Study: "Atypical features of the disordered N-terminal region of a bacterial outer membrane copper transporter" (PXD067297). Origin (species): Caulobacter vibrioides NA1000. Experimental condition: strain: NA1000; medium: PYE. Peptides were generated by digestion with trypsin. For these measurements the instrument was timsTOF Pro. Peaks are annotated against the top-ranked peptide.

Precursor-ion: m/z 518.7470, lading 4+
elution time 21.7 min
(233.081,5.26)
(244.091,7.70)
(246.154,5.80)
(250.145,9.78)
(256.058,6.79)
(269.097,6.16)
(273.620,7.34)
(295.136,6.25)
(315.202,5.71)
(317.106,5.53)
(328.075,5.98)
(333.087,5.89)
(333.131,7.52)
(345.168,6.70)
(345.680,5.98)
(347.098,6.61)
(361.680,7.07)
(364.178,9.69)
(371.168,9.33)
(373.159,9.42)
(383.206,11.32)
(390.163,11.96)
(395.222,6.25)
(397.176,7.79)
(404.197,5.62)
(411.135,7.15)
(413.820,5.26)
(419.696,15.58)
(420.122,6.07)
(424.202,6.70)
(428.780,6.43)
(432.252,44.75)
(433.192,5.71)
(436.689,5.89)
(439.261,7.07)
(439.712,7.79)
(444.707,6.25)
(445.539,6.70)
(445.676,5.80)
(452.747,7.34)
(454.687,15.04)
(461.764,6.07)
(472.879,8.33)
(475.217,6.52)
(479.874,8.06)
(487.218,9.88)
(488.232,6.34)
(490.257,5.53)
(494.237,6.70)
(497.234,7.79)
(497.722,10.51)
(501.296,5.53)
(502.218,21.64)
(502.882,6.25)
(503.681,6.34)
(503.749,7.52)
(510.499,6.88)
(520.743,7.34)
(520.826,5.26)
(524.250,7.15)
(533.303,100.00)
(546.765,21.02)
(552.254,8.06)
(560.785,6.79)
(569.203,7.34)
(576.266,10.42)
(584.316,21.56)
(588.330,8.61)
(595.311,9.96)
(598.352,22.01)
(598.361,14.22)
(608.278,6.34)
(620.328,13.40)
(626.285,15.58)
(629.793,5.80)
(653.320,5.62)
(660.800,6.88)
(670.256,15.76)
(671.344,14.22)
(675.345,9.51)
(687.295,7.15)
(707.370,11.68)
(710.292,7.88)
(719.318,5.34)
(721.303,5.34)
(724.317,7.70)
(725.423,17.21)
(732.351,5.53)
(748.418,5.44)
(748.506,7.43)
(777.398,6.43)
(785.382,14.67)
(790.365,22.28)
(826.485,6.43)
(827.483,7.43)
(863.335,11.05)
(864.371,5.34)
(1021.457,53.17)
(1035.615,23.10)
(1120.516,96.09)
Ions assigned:
432.252,y4
533.303,y5 +T
620.328,y6 +S
707.370,y7 +S
333.087,b3 +DGC[+57.0215]
569.203,b5 +VH
670.256,b6 +T
454.687,b8 2+ +HT
1021.457,b9 +L
1120.516,b10 +V
626.285,b11 2+ +M
345.680,y7-NH3 2+
445.676,b8-H2O 2+
502.218,b9-H2O 2+
390.163,internal NSST
Leading candidate: DGC[+57.0215]VHTHTLVMNSSTGTVR, near certain
PTMs: carbamidomethylation on C3 | Chemical formula: C83H138N28O30S2 | Monoisotopic mass: 2070.9575 Da | Error: +0.7 ppm | Bonds covered: 11 of 18 | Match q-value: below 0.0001 | Protein match: Fructose-1,6-bisphosphatase (glpX, A0A0H3C840) | Observed mass: 2070.959 Da